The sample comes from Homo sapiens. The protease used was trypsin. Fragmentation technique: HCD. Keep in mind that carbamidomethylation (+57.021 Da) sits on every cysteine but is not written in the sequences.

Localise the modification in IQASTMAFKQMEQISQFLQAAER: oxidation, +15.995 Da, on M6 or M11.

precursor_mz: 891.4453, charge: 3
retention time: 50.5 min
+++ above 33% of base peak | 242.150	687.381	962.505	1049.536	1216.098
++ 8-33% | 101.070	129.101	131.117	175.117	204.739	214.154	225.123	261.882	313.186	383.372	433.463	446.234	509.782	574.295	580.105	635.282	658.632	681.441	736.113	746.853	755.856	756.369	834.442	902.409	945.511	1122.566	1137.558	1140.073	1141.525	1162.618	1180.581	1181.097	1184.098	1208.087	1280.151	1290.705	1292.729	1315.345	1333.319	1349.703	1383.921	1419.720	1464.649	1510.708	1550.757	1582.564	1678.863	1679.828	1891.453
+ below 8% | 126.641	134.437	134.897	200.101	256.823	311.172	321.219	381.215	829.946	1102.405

b10 at 1122.566 and y13 at 1550.757: consistent with M6, not with M11. Answer: M6 (IQASTM[Oxidation]AFKQMEQISQFLQAAER).

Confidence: near certain
Ion assignments: 101.070 = Q immonium, 175.117 = y1, 200.101 = int. QA, 214.154 = a2, 225.123 = b2-NH3, 242.150 = b2, 313.186 = b3, 446.234 = y4, 574.295 = y5, 687.381 = y6, 746.853 = b13-H2O++, 755.856 = b13++, 834.442 = y7, 962.505 = y8, 1049.536 = y9, 1122.566 = b10, 1162.618 = y10, 1180.581 = y20++, 1184.098 = y21-CH4SO++, 1216.098 = y21++, 1290.705 = y11, 1419.720 = y12, 1510.708 = b13, 1550.757 = y13